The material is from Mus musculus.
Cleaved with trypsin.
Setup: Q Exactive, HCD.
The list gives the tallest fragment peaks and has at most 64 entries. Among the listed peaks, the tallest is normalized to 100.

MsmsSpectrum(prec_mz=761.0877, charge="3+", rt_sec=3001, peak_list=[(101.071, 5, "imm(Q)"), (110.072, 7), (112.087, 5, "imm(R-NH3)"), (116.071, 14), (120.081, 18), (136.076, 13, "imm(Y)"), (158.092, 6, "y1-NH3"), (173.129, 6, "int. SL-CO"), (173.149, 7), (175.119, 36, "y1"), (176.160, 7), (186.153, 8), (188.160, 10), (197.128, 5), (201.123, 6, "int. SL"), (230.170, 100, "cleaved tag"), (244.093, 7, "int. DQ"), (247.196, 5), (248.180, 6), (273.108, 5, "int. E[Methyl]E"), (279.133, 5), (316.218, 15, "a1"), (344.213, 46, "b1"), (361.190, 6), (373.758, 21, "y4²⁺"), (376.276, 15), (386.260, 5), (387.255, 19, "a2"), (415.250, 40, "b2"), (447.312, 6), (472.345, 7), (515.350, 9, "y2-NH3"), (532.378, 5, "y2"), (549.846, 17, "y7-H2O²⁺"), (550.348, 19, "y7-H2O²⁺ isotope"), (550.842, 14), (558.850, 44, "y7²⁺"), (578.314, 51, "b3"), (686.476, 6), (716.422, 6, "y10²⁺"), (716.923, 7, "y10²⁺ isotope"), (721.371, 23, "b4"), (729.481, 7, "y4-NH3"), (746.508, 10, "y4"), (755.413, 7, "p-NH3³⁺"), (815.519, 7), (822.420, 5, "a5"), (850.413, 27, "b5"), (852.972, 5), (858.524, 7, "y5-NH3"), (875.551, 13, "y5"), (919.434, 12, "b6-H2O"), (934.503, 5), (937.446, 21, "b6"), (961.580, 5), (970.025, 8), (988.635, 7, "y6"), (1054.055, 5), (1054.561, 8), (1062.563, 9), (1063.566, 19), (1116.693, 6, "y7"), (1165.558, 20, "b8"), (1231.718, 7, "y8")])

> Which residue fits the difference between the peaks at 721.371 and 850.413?
Peak-to-peak difference 129.042; matches glutamate (E), residue mass 129.043.

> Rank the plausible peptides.
[TMT6plex]-NAYE[Methyl]ESLDQLETLK[TMT6plex]R 0.90

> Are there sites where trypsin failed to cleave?
1 skipped, after K14.

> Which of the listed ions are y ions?
y1, y2, y4, y5, y6, y7, y8 and y10.

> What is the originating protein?
Myosin-2 (Myh2, G3UW82), residues 1493 to 1507 (not unique: other genes encoding it, 1).